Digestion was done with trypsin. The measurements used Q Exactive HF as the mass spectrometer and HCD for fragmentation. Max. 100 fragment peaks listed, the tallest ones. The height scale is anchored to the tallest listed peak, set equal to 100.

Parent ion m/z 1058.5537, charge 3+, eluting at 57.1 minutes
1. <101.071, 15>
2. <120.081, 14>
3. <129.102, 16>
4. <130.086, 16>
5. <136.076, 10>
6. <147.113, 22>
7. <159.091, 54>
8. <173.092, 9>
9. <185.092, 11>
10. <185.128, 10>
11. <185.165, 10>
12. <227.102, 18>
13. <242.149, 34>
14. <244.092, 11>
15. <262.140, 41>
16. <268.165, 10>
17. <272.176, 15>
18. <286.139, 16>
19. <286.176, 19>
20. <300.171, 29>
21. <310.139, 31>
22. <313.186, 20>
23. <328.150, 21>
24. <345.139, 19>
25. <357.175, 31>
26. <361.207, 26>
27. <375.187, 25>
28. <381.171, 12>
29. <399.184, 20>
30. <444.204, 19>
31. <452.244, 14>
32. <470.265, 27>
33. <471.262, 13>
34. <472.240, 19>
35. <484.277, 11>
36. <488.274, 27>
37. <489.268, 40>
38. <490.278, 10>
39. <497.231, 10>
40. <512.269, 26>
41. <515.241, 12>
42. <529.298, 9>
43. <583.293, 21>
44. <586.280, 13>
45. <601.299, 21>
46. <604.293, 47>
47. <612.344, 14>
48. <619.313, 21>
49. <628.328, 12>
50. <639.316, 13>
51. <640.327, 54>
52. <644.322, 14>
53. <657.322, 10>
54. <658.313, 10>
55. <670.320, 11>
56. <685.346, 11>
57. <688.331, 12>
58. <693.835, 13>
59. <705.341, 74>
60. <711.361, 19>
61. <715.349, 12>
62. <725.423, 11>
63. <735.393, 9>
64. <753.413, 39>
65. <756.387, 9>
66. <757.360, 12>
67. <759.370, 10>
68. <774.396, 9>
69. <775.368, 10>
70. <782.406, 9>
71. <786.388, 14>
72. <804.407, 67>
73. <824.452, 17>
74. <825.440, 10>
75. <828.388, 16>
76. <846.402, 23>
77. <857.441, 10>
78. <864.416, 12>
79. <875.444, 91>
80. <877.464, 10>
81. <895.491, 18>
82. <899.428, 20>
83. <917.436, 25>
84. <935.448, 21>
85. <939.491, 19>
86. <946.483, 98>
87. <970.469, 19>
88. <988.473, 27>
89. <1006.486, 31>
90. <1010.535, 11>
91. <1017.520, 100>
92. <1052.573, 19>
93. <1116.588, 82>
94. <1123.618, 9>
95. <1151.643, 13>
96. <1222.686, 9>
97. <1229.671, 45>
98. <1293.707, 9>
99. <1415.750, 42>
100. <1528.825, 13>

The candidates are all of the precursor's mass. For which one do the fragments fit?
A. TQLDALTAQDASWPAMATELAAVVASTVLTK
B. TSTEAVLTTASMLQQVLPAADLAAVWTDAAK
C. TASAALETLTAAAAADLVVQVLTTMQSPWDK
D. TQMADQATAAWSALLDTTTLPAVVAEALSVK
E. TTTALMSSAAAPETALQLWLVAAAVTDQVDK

Option E: TTTALMSSAAAPETALQLWLVAAAVTDQVDK.

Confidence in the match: very high
Interpreted peaks:
101.07 Imm-Q
129.10 y1-18
130.09 y1-17
147.11 y1
159.09 Imm-W
173.09 internal-TA
185.09 b2-18
185.13 internal-AL
227.10 internal-PE
242.15 internal-LQ
244.09 internal-DQ
262.14 y2
268.17 internal-TAL-18
272.18 internal-LW-28
286.14 b3-18
286.18 internal-TAL
300.17 internal-LW
310.14 internal-PET-18
313.19 internal-ALQ
328.15 internal-PET
345.14 internal-TDQ
357.18 b4-18
361.21 y3
375.19 b4
399.18 internal-APET
470.27 b5-18
472.24 y4-17
488.27 b5
489.27 y4
512.27 internal-PETAL
586.28 y5-18
601.30 b6-18
604.29 y5
619.31 b6
640.33 internal-PETALQ
688.33 b7-18
705.34 y6
775.37 b8-18
804.41 y7
846.40 b9-18
857.44 y8-18
864.42 b9
875.44 y8
917.44 b10-18
935.45 b10
946.48 y9
988.47 b11-18
1006.49 b11
1017.52 y10
1116.59 y11
1229.67 y12
1415.75 y13
1528.83 y14